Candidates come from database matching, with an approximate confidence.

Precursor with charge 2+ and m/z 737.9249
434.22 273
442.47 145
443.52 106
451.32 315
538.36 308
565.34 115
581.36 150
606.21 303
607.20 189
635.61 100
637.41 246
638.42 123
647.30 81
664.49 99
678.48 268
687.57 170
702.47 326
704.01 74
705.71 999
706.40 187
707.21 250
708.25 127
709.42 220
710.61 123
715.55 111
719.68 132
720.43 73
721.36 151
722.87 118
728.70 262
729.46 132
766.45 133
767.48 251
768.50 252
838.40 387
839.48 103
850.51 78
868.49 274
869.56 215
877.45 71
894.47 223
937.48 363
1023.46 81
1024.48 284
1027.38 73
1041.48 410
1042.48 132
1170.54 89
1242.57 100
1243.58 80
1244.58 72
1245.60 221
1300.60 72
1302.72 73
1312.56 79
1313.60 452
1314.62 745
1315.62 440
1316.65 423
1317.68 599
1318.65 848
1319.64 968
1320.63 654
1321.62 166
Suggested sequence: [TMTpro]-EFQEVSK[TMTpro]
Estimated probability: 99%
PTMs: a TMTpro tag on the N-terminus and a TMTpro tag on K7; Calculated mass: 1473.8324 Da; Error: +1.9 ppm; Matched intensity: 25%; Backbone bonds with an ion: 6 of 6; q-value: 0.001; From protein: Dystonin (DST, Q03001); Position in protein: 5066-5072; Species: Homo sapiens; Measured neutral mass: 1473.835 Da; Residues the ladder does not order: none
Matched peaks: 434.22 [b1], 451.32 [y1], 538.36 [y2], 581.36 [b2], 637.41 [y3], 638.42 [y3 isotope], 709.42 [b3], 710.61 [b3 isotope], 766.45 [y4], 838.40 [b4], 839.48 [b4 isotope], 877.45 [y5-NH3], 894.47 [y5], 937.48 [b5], 1024.48 [b6], 1041.48 [y6], 1042.48 [y6 isotope]

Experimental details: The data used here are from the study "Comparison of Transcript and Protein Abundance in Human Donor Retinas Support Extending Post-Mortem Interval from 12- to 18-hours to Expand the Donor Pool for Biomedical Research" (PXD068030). The sample comes from Homo sapiens. Conditions of this sample: material: retina (macular punch inferior to fovea); mixed in multiplex: post-mortem interval 12 h and 18 h, 7 donors; fraction: high pH fraction 22% acetonitrile. The proteins were cleaved with trypsin. Spectra were acquired by CID fragmentation; the instrument was Orbitrap Eclipse. Fragment tolerance: 0.5 m/z.